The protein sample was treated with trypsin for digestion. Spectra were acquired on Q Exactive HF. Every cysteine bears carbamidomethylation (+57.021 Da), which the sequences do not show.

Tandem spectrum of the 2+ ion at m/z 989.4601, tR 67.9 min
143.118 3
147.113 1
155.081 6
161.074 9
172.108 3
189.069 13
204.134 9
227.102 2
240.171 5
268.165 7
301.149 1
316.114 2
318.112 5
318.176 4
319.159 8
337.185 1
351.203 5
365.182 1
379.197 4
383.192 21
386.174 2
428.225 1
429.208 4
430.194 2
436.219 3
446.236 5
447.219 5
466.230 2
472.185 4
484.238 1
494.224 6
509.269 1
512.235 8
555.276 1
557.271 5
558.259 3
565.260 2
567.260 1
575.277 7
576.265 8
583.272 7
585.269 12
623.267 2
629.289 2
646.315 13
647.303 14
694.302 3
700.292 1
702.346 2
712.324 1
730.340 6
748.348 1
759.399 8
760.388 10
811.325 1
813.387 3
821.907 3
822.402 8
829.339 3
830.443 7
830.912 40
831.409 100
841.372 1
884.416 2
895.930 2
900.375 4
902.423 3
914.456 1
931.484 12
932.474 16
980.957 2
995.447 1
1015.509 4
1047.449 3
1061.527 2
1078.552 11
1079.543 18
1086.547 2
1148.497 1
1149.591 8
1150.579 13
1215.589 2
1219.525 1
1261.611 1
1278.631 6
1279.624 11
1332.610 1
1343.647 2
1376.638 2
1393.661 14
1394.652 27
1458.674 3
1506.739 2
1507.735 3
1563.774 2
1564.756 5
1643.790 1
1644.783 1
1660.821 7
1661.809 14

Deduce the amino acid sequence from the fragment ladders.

The precursor at m/z 989.4601, charge 2+, has a neutral mass of 1976.906 Da.

Beginning at water plus a proton (19.018), read the y ions from the C-terminus:
y1 147.113: +128.095 = K
y2 204.134: +57.021 = G
y3 318.176: +114.042 = N
y4 446.236: +128.060 = Q
y5 575.277: +129.041 = E
y6 646.315: +71.038 = A
y7 759.399: +113.084 = L/I
y8 830.443: +71.044 = A
y9 931.484: +101.041 = T
y10 1078.552: +147.068 = F
y11 1149.591: +71.039 = A
y12 1278.631: +129.040 = E
y13 1393.661: +115.030 = D
y14 1506.739: +113.078 = L/I
y15 1563.774: +57.035 = G
y16 1660.821: +97.047 = P
MH+ - last y ion: 317.09 = an unassigned stretch

Start at 1.007 (a proton) and follow the b series from the N-terminus:
b2 189.069: +188.062 = maybe G + M, or S + T; order not shown
b3 318.112: +129.043 = E
b5 472.185: +154.073 = maybe G + P; order not shown
b6 585.269: +113.084 = L/I
b7 700.292: +115.023 = D
b8 829.339: +129.047 = E
b9 900.375: +71.036 = A
b10 1047.449: +147.074 = F
b11 1148.497: +101.048 = T
b12 1219.525: +71.028 = A
b13 1332.610: +113.085 = L/I

Result: [188.062 Da]EPGLDEAFTALAEQNGK, incomplete where a mass is shown. Read L as L or I.

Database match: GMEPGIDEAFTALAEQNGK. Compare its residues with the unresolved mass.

GM accounts for the 188.062 gap (calc. 188.062).
The whole peptide comes to 1976.915 Da, against 1976.906 measured.

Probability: 99%
Ions assigned: [(147.113, "y1"), (161.074, "a2"), (189.069, "b2"), (204.134, "y2"), (268.165, "internal PGI"), (301.149, "y3-17"), (316.114, "internal DEA"), (318.112, "b3"), (318.176, "y3"), (383.192, "internal PGID"), (428.225, "y4-18"), (429.208, "y4-17"), (446.236, "y4"), (472.185, "b5"), (512.235, "internal PGIDE"), (557.271, "y5-18"), (567.260, "b6-18"), (575.277, "y5"), (583.272, "internal PGIDEA"), (585.269, "b6"), (629.289, "y6-17"), (646.315, "y6"), (700.292, "b7"), (759.399, "y7"), (811.325, "b8-18"), (821.907, "y16-18^2"), (822.402, "y16-17^2"), (829.339, "b8"), (830.443, "y8"), (830.912, "y16^2"), (900.375, "b9"), (914.456, "y9-17"), (931.484, "y9"), (980.957, "p-17^2"), (1047.449, "b10"), (1061.527, "y10-17"), (1078.552, "y10"), (1148.497, "b11"), (1149.591, "y11"), (1219.525, "b12"), (1261.611, "y12-17"), (1278.631, "y12"), (1332.610, "b13"), (1376.638, "y13-17"), (1393.661, "y13"), (1506.739, "y14"), (1563.774, "y15"), (1643.790, "y16-17"), (1644.783, "y16-17+i"), (1660.821, "y16")]